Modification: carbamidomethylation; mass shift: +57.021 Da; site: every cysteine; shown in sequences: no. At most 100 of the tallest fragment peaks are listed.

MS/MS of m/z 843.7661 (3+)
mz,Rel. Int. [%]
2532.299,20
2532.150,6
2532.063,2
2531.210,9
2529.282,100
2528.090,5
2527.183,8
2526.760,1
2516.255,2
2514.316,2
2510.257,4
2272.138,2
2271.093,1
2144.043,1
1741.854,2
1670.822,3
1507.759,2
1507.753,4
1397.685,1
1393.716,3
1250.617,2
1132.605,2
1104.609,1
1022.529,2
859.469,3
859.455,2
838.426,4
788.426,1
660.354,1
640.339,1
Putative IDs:
1. GSLKEDKNFIFNNYAQQNASLK, probability 0.90
Theoretical neutral mass: 2528.2660 Da
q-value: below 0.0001
Source protein: Uncharacterized protein (D1632_00780, A0A3M7LCV8)
Residues whose order the peaks leave open: G1-L3, E5-I10, Q16-K22
Interpreted peaks:
ion	m/z
b11(2+)	640.339
y7	788.426
y8	859.469
y9	1022.529
a10	1104.609
b10	1132.605
y11	1250.617
b12	1393.716
y12	1397.685
b13	1507.753
b14	1670.822
b15	1741.854
y18	2144.043
y19	2272.138
precursor	2529.282

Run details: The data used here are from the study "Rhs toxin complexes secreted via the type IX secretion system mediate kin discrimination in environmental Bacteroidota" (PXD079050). organism=Chryseobacterium nematophagum. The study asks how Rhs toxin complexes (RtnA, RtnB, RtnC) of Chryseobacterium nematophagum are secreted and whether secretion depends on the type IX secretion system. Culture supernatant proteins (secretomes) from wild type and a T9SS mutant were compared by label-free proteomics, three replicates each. Overnight culture supernatants were filtered and proteins precipitated with TCA, then digested with trypsin by FASP. Peptides were run by nanoLC on a C18 Aurora column coupled to a timsTOF HT in DDA-PASEF mode. Experimental condition: material: culture supernatant (secreted proteins); time: overnight culture; extract: TCA precipitation. The peptides result from digestion with trypsin. The instrument was timsTOF HT.